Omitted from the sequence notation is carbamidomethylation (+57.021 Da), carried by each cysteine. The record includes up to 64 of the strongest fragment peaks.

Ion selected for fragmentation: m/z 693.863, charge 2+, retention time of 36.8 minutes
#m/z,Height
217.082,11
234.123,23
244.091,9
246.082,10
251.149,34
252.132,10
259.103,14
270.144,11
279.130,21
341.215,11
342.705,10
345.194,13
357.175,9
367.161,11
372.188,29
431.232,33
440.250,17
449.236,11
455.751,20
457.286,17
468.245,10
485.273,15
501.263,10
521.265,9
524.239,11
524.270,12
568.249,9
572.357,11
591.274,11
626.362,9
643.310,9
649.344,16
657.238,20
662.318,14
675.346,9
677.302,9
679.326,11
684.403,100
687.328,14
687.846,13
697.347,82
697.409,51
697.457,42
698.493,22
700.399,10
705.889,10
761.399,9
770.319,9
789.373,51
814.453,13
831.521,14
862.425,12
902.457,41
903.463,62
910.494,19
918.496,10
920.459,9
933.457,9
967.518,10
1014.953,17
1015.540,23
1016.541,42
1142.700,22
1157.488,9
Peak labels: 789.373 is y7; 902.457 is y8; 1015.540 is y9; 259.103 is b3; 372.188 is b4; 485.273 is b5; 468.245 is b5-NH3
Potential peptides:
- GSNLLIDNEGNLK - 90%
Mods: none
Molecular formula: C58H99N17O22
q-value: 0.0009
Precursor neutral mass: 1385.711 Da
Order not shown by the fragments: G1-N3, D7-K13

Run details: Sample origin: Arabidopsis thaliana. Sample details: extract: IgG bead affinity purification, in-gel tryptic digest. Proteolysis: trypsin. The mass spectrometer used for acquisition was maXis.